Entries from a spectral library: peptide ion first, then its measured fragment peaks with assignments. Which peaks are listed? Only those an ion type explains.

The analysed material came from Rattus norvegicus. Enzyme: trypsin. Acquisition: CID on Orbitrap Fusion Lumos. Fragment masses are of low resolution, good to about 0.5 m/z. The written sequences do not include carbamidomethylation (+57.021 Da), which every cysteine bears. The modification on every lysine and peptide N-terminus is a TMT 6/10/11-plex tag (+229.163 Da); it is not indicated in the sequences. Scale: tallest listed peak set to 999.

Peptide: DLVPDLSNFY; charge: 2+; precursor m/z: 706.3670
329.17 [79] y2
443.23 [34] y3
513.22 [34] y4-NH3
530.24 [105] y4
557.35 [999] b3
697.52 [195] parent-H2O²⁺
769.40 [49] b5
838.37 [140] y7-NH3
855.41 [776] y7
856.37 [48] y7 13C
882.52 [236] b6
969.59 [104] b7
1083.60 [246] b8
ID confidence: 0.99